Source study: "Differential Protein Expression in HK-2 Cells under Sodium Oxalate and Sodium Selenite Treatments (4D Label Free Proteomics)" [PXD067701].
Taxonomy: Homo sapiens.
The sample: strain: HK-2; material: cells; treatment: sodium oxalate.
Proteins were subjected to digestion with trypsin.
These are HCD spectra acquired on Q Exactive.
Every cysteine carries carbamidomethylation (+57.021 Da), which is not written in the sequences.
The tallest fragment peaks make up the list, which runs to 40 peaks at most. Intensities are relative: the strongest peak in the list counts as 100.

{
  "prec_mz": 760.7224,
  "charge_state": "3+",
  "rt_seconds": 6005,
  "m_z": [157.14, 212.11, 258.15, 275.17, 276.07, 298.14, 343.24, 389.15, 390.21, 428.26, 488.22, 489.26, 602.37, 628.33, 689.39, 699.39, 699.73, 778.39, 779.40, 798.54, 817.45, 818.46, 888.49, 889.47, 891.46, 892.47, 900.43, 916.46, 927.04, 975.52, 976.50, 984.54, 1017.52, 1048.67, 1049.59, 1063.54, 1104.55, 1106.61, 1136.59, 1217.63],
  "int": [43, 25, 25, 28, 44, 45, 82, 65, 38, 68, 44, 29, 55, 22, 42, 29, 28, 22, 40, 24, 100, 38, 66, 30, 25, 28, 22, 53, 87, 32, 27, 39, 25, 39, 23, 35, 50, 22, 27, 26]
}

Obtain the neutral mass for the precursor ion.
2279.145 Da, calculated as (m/z − 1.00728) × 3.

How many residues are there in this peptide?
21 residues in total.

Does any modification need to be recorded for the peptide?
None.

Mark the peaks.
{"y2-NH3": 258.15, "y2": 275.17, "b2": 276.07, "b3": 389.15, "b4": 488.22, "y6": 689.39, "y8": 817.45, "y9": 888.49, "b8": 900.43, "y10": 1017.52, "y11": 1104.55}

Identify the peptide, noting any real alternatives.
DCLVLNQGYLSEAGASLVDQK
Reliability: secure

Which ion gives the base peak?
At m/z 817.45 the ion is y8, which denotes the last 8 residues (GASLVDQK), charge 1+.

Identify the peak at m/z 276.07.
m/z 276.07: b2, the first 2 residues (DC), charge 1+.

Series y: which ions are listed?
y2, y6, y8, y9, y10 and y11.